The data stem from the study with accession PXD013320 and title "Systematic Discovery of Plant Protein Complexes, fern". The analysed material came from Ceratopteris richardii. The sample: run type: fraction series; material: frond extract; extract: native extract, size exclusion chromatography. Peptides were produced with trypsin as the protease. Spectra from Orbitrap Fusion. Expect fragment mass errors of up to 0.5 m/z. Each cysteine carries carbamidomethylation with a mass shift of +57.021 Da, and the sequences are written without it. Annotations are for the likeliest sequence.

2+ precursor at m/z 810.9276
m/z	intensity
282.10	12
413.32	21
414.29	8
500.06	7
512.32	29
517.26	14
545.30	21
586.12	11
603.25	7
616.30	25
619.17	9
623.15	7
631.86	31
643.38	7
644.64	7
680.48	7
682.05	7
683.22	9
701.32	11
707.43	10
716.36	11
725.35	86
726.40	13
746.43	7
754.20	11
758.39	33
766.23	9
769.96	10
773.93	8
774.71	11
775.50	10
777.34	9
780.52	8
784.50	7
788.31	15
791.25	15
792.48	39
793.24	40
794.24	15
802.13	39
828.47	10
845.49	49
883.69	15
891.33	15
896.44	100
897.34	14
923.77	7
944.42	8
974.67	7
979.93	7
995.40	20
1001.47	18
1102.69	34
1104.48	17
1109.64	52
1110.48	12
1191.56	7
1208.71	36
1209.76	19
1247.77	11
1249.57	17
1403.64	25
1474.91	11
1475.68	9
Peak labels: 517.26 (y5), 680.48 (y6), 896.44 (y8), 995.40 (y9), 1109.64 (y10), 1208.71 (y11), 413.32 (b4), 512.32 (b5), 725.35 (b7), 1104.48 (b10), 1403.64 (b13), 1474.91 (b14), 282.10 (b3-18), 707.43 (b7-18), 784.50 (a8), 802.13 (prec-18^2), 414.29 (b4 iso1), 726.40 (b7 iso1), 897.34 (y8 iso1), 1110.48 (y10 iso1), 1209.76 (y11 iso1)
ID: (+42.01)-ASVIVNVSEYDALAK
Conf.: very strong
Modifications: acetylation on the N-terminus; Elemental formula: C72H117N17O25; Theoretical neutral mass: 1619.8407 Da; Precursor error: -0.0 ppm; From protein: (S)-2-hydroxy-acid oxidase (KP509_30G034800, A0A8T2R368); Residues: 2-16